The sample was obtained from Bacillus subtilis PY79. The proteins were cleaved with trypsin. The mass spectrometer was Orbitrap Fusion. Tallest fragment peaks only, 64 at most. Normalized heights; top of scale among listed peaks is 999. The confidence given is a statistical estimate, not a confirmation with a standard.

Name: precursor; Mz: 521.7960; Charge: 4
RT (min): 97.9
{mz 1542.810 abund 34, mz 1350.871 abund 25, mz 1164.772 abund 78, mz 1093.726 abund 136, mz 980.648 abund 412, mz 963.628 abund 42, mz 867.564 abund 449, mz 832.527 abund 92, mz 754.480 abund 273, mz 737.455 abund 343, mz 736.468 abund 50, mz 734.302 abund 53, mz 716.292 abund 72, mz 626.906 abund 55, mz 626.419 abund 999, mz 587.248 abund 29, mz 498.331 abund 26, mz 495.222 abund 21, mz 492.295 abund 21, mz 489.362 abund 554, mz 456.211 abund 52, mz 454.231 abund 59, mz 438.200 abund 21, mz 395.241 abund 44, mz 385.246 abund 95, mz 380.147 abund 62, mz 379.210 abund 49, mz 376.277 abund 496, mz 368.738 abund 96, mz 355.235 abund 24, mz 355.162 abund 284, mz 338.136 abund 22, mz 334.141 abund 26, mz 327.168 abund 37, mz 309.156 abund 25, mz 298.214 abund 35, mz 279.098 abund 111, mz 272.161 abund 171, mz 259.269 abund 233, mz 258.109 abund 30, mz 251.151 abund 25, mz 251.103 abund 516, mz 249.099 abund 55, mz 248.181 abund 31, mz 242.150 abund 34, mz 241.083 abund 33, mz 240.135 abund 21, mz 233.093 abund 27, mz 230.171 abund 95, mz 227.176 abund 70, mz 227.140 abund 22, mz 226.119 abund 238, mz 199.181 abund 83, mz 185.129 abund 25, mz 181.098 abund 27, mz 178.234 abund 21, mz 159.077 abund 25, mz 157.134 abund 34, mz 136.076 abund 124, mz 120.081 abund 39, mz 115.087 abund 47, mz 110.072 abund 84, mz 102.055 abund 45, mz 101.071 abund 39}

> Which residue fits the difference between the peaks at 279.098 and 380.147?
The spacing of 101.049 matches threonine (T), whose residue mass is 101.048.

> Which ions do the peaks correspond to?
376.277 -> y1 +K[TMT6plex] | 489.362 -> y2 +L | 626.419 -> y3 +H | 754.480 -> y4 +Q | 867.564 -> y5 +L | 980.648 -> y6 +I | 1093.726 -> y7 +I | 1164.772 -> y8 +A | 1350.871 -> y10 +VS | 279.098 -> b2 +DY | 380.147 -> b3 +T | 734.302 -> b6 +PQE | 736.468 -> y4-H2O | 737.455 -> y4-NH3 | 963.628 -> y6-NH3 | 587.248 -> b5-H2O | 716.292 -> b6-H2O | 251.103 -> a2 | 157.134 -> AI-CO internal | 159.077 -> SA internal | 185.129 -> AI internal | 199.181 -> II-CO internal | 226.119 -> PQ internal | 227.176 -> II internal | 242.150 -> LQ internal | 251.151 -> HL internal | 258.109 -> QE internal | 272.161 -> SAI internal | 298.214 -> AII internal | 309.156 -> TPQ-H2O internal | 327.168 -> TPQ internal | 355.162 -> PQE internal | 355.235 -> ILQ internal | 379.210 -> LQH internal | 385.246 -> SAII internal | 454.231 -> PQEV internal | 456.211 -> TPQE internal | 492.295 -> ILQH internal | 101.071 -> immonium Q | 102.055 -> immonium E | 110.072 -> immonium H | 136.076 -> immonium Y | 230.171 -> intact tag

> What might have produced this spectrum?
DYTPQEVSAIILQHLK[TMT6plex] (99%)

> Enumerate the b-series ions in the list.
b2, b3 and b6.

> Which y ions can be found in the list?
y1, y2, y3, y4, y5, y6, y7, y8 and y10.